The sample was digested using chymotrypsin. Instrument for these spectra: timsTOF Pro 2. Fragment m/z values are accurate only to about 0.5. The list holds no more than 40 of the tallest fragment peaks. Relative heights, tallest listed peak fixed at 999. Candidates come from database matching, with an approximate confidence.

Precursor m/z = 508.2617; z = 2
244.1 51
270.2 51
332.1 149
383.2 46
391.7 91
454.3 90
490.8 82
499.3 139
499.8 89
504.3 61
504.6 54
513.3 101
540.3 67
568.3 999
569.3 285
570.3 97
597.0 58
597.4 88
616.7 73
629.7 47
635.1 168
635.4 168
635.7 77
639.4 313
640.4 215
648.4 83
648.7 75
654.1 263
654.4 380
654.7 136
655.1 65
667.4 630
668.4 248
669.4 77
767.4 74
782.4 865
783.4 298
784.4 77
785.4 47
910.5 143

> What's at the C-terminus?
Serine (S).

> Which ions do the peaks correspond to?
270.2 b(2), 454.3 b(4), 568.3 b(5), 667.4 b(6), 782.4 b(7), 391.7 b(7)^2, 910.5 b(8), 332.1 y(3)-NH3, 540.3 a(5), 639.4 a(6), 499.3 precursor-H2O^2, 569.3 b(5) iso1, 668.4 b(6) iso1, 783.4 b(7) iso1

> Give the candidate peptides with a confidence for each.
RLPSNVDQS (very strong)

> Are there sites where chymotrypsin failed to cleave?
No missed cleavages.

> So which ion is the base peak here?
Ion: b(5). m/z: 568.3. Corresponds to the first 5 residues (RLPSN), charge 1+.

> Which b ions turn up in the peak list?
b2, b4, b5, b6, b7 and b8.